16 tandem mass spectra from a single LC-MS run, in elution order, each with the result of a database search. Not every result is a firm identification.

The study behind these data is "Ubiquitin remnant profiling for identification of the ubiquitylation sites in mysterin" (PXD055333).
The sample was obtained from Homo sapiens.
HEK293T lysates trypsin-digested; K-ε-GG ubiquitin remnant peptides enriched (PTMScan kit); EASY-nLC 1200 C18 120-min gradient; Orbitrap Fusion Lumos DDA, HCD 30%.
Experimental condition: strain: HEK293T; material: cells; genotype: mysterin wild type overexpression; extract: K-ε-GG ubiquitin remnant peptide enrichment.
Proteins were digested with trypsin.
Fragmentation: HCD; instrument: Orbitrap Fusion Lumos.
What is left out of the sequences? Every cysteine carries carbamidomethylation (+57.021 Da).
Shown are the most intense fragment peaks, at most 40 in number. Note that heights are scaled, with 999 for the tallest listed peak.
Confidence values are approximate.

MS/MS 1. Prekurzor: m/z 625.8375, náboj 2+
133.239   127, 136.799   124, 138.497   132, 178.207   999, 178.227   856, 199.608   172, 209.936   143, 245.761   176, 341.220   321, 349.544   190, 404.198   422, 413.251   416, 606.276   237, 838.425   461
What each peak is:
404.198 y3
838.425 y7
413.251 b3
Leading candidate: IGK[GG]PHTVPCK
Certainty: weak, 60%

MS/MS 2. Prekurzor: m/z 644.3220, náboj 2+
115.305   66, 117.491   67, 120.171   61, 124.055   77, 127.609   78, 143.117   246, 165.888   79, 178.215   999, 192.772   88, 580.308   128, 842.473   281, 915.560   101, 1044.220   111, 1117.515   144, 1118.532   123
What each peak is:
842.473 y6
1117.515 y8
143.117 a2
Leading candidate: AVDCPENIK[GG]K
Certainty: weak, 55%
Could also be: AVDCPENIKK[GG], very weak, 5%
These differ only in where the modification sits.

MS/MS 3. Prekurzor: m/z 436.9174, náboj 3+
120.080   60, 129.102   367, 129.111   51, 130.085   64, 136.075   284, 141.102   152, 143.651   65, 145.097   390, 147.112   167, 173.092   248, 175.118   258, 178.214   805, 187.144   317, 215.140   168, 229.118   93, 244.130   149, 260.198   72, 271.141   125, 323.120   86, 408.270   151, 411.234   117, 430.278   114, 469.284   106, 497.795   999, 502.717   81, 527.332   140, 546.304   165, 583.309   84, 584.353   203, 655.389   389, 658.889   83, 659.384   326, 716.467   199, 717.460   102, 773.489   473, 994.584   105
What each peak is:
175.118 y1
430.278 y4
527.332 y5
584.353 y6
655.389 y7
994.584 y9
497.795 y9²⁺
173.092 b2
244.130 b3
145.097 a2
411.234 int. APK[GG]
Leading candidate: TAAAPK[GG]AGPGVVR
Certainty: very strong, 99%
Intensity explained: 40%
Bond coverage: 8 of 12
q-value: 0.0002

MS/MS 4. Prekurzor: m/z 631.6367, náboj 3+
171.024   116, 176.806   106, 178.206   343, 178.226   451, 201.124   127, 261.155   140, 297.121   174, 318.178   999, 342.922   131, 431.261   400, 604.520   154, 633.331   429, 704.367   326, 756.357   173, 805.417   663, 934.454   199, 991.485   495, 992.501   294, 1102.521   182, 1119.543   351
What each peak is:
633.331 y4
704.367 y5
805.417 y6
934.454 y7
991.485 y8
1119.543 y9
1102.521 y9-NH3
756.357 b7-H2O
201.124 int. SI
Leading candidate: QDTTSIQQGETASK[GG]ER
Certainty: strong, 90%
Intensity explained: 47%
Bond coverage: 6 of 15
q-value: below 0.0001

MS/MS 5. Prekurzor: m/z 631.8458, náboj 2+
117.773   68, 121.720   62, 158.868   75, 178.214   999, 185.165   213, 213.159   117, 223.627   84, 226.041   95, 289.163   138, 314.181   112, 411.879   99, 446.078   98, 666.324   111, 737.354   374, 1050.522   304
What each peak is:
289.163 y2
666.324 y5
737.354 y6
1050.522 y8
213.159 b2
185.165 a2
314.181 int. AK[GG]
Leading candidate: IVAK[GG]AVYDNR
Certainty: strong, 90%
Intensity explained: 46%
Bond coverage: 4 of 9
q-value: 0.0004

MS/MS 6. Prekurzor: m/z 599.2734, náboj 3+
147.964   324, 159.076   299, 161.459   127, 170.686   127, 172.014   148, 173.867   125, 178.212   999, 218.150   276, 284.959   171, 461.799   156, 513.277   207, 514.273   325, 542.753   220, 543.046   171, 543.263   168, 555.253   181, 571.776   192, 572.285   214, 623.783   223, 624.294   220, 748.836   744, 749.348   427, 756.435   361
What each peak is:
218.150 y2
555.253 y8²⁺
623.783 y9²⁺
748.836 y11²⁺
159.076 a2
Leading candidate: DAIYSHK[GG]NCPYDAK
Certainty: moderate, 75%
Could also be: DAIYSHKNCPYDAK[GG], very weak, 10%
These differ only in where the modification sits.

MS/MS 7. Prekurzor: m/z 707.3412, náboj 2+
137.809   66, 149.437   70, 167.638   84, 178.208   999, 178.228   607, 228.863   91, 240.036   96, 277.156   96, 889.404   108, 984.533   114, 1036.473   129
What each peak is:
889.404 y6
1036.473 y7
277.156 b2
Leading candidate: IYTFNK[GG]DQDR
Certainty: strong, 90%
Intensity explained: 14%
Bond coverage: 3 of 9
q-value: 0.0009

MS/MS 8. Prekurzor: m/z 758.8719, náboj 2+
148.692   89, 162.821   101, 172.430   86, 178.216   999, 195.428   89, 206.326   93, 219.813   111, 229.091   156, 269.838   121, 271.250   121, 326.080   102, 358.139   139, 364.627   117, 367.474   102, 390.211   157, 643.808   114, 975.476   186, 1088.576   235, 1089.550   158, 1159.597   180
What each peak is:
390.211 y3
975.476 y7
1088.576 y8
1159.597 y9
229.091 b2
358.139 b3
Leading candidate: NNEALDDLK[GG]SQR
Certainty: strong, 90%
Intensity explained: 30%
Bond coverage: 5 of 11
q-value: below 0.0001

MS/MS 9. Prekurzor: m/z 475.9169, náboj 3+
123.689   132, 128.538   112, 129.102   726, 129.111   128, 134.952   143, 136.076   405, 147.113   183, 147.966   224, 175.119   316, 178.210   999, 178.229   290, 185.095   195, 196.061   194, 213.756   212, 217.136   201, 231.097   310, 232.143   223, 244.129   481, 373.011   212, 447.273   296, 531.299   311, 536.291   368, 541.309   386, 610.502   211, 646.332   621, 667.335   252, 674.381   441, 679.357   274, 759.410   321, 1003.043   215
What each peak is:
175.119 y1
531.299 y3
646.332 y4
759.410 y5
536.291 b4
667.335 b5
136.076 immonium Y
Leading candidate: KMYLMLDNK[GG]R
Certainty: very strong, 99%
Intensity explained: 28%
Bond coverage: 5 of 9
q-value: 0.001

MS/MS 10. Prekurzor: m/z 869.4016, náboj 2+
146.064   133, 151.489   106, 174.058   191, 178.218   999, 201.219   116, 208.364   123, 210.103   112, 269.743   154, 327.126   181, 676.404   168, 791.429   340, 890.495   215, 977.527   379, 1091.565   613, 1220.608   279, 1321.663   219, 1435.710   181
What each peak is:
676.404 y5
791.429 y6
890.495 y7
977.527 y8
1091.565 y9
1220.608 y10
1321.663 y11
1435.710 y12
174.058 b1
146.064 a1
Leading candidate: [Acetyl]-MENTENSVDSK[GG]SIK
Certainty: strong, 90%
Could also be: [Acetyl]-MENTENSVDSKSIK[GG], very weak, 5%
These differ only in where the modification sits.
Intensity explained: 60%
Bond coverage: 9 of 13
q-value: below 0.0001

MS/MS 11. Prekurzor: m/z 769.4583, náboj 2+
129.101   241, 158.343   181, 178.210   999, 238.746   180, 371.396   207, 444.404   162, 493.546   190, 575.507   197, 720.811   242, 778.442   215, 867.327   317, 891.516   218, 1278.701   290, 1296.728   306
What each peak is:
778.442 y7
891.516 y8
1296.728 y10
1278.701 b10
129.101 y1-H2O
Leading candidate: KIYK[GG]IGQGYLIK
Certainty: strong, 85%
Intensity explained: 32%
Bond coverage: 4 of 11
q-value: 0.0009

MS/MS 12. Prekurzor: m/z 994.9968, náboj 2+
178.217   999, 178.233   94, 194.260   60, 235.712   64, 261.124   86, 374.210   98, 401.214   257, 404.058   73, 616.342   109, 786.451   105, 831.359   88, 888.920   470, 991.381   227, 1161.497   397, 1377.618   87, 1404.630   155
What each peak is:
401.214 y3
831.359 y9
991.381 y10
1161.497 y12
888.920 y16²⁺
261.124 int. PY
374.210 int. LPY
616.342 int. PYLK[GG]
786.451 int. PYLK[GG]GI
Leading candidate: VLPYLK[GG]GICSGGGGDPER
Certainty: strong, 90%
Intensity explained: 55%
Bond coverage: 5 of 17
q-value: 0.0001

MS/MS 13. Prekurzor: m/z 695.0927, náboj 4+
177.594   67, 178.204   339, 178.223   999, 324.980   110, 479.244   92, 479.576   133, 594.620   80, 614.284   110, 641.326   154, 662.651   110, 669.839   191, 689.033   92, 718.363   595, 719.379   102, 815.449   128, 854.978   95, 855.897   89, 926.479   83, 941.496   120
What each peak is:
614.284 y5
941.496 y8
641.326 y12²⁺
669.839 y13²⁺
718.363 y14²⁺
479.244 y14³⁺
479.576 y14³⁺ iso1
Leading candidate: ALK[GG]EELQAAGGCPGPAGDTLLHCAAR
Certainty: weak, 60%

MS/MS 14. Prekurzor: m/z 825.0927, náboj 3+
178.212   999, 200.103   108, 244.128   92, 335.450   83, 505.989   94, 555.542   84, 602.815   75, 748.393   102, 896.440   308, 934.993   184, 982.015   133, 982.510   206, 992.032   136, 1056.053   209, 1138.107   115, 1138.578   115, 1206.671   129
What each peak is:
896.440 y8
1138.578 y10
934.993 y15²⁺
1056.053 y17²⁺
200.103 b3
Leading candidate: GAAYEIFK[GG]IIDNKPSIDSYSK
Certainty: moderate, 70%
Could also be: GAAYEIFKIIDNK[GG]PSIDSYSK, very weak, 20%
These differ only in where the modification sits.

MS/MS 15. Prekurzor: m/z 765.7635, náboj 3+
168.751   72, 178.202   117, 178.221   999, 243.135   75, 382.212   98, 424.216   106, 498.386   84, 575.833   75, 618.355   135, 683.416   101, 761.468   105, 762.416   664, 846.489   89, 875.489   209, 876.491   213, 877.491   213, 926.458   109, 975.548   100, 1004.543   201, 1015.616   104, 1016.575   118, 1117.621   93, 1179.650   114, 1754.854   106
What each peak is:
424.216 y3
762.416 y6
875.489 y7
1004.543 y8
1117.621 y9
618.355 b4
876.491 y7 iso1
877.491 y7 iso2
Leading candidate: LYK[GG]VGLGLGYLELPQINYK
Certainty: strong, 90%
Intensity explained: 43%
Bond coverage: 6 of 18
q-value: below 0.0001

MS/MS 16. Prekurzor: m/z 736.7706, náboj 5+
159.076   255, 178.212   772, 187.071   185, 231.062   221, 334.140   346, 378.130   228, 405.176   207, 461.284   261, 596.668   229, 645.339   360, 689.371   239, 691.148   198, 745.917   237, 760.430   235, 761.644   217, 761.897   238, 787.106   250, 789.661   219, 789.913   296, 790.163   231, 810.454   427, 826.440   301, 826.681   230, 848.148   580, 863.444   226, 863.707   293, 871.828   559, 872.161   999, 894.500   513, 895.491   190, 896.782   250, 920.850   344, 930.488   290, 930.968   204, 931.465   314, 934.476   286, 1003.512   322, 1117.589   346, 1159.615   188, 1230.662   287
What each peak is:
645.339 y5
930.488 y8
761.897 y13²⁺
1003.512 y18²⁺
231.062 b2
378.130 b3
Leading candidate: DDFFIK[GG]IETWHKPDLGTLENVHGLDPNTWK
Certainty: very weak, 35%
Could also be: DDFFIKIETWHK[GG]PDLGTLENVHGLDPNTWK, very weak, 20%
These differ only in where the modification sits.